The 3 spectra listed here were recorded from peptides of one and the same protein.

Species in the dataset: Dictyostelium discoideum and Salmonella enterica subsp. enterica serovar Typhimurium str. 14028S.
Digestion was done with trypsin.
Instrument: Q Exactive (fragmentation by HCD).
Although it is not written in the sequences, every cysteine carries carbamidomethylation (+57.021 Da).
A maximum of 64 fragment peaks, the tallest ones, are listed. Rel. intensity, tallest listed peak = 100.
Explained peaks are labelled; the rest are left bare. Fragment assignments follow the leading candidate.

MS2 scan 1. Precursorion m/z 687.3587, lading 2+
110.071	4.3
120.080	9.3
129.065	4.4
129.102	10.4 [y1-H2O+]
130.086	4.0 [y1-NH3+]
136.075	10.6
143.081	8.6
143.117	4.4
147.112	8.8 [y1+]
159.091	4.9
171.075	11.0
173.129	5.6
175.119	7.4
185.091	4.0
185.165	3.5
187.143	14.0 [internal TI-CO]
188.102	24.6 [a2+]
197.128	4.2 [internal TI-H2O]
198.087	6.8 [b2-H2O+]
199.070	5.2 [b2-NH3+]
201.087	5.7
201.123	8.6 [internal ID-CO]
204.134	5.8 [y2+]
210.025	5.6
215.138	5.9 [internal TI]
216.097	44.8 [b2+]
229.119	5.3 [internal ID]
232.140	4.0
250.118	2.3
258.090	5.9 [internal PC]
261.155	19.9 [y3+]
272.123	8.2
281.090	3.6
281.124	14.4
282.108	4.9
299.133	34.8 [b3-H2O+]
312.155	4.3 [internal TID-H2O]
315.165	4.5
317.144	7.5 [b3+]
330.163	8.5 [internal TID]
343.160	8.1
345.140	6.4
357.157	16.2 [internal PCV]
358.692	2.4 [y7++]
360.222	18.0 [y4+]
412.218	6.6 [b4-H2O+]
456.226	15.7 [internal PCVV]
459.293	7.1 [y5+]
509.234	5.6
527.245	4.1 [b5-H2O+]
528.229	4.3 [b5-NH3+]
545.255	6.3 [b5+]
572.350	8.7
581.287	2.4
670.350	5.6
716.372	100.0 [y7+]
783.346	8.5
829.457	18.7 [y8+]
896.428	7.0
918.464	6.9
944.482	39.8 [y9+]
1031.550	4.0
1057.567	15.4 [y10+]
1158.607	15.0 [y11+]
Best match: NTTIDIPCVVGGK
Estimated probability: 99%
Also possible: -

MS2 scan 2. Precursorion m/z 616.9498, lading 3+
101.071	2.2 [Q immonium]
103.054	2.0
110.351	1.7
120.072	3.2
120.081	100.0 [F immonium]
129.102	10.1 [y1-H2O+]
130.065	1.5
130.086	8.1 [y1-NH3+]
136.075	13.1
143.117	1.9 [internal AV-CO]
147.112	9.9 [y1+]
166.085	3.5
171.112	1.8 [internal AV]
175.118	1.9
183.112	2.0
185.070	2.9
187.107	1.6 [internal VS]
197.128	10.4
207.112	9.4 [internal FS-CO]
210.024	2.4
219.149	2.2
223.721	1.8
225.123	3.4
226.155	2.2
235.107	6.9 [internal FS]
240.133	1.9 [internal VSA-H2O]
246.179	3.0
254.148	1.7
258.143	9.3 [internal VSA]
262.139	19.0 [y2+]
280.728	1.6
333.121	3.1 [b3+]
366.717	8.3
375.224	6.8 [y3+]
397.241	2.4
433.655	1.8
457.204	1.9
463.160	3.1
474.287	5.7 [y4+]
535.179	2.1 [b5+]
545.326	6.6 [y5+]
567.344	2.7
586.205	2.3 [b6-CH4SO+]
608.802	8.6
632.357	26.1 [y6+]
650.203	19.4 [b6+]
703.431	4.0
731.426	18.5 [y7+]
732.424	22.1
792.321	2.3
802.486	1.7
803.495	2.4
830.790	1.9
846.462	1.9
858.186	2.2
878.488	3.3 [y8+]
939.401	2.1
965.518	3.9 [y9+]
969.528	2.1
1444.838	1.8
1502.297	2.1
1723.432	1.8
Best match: M[+15.9949]GQSDDFSSFVSAVIDK
Estimated probability: 99%
Also possible: -

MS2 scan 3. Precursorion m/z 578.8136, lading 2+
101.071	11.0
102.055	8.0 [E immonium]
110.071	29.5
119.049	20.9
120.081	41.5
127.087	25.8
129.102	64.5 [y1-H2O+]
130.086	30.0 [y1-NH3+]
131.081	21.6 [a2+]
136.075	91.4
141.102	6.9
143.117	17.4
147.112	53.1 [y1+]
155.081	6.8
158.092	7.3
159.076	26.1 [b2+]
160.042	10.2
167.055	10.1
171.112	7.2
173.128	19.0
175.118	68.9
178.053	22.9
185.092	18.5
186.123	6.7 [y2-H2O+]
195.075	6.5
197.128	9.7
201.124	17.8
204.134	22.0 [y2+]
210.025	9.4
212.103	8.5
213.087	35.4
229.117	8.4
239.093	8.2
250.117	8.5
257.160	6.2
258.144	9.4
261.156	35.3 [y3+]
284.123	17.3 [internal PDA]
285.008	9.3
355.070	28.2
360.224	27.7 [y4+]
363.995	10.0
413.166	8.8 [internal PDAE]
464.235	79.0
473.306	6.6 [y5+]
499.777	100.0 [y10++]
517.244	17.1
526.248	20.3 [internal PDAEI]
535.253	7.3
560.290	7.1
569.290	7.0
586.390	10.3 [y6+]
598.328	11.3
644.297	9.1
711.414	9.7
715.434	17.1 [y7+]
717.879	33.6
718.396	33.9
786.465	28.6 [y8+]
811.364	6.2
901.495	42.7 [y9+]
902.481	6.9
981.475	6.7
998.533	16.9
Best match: ASPDAEIIVGGK
Estimated probability: 99%
Also possible: -

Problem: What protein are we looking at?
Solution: Delta-1-pyrroline-5-carboxylate dehydrogenase, mitochondrial (DDB_G0283293, Q54RA2, Dictyostelium discoideum).

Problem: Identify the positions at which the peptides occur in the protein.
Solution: NTTIDIPCVVGGK (48-60), MGQSDDFSSFVSAVIDK (369-385), ASPDAEIIVGGK (400-411).

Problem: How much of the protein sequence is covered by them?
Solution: Coverage by residue: 42 of 558 (8%).